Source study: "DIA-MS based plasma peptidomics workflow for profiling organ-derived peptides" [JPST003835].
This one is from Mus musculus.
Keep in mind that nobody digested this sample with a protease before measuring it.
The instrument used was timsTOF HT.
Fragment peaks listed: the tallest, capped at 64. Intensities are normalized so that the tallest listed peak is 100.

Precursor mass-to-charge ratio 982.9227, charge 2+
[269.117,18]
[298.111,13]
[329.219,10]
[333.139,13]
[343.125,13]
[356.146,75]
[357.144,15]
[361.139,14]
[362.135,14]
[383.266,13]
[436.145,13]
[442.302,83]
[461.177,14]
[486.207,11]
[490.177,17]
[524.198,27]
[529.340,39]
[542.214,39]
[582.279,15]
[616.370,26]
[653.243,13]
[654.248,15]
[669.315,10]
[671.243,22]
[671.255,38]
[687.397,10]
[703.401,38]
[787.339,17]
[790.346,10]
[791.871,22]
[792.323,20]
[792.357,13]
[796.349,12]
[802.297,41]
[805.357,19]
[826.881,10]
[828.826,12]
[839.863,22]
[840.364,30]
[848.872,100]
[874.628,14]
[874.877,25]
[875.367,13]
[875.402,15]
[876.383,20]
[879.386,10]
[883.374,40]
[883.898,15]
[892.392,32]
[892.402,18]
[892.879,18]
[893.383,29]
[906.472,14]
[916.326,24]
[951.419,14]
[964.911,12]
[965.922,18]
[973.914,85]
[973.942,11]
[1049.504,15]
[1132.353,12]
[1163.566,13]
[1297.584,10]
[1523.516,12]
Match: SKIISSSSDGSNMEGESSY
Probability correct: 0.99
Alternatives: none
Elemental formula: C78H125N21O36S
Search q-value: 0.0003
From protein: Seminal vesicle secretory protein 4 (Svs4, P18419)
Location: 81-99
Species: Mus musculus
Residues whose order the peaks leave open: S1-I3, S8-S11, G15-E16
Fragment matches:
mz,ion
269.117,y2
356.146,y3
542.214,y5
671.255,y6
802.297,y7
916.326,y8
329.219,b3
442.302,b4
529.340,b5
616.370,b6
703.401,b7
1049.504,b11
1163.566,b12
582.279,b12^2
805.357,b16^2
848.872,b17^2
892.392,b18^2
524.198,y5-H2O
653.243,y6-H2O
796.349,b16-H2O^2
839.863,b17-H2O^2
840.364,b17-NH3^2
883.374,b18-H2O^2
973.914,prec-H2O^2
361.139,GESS internal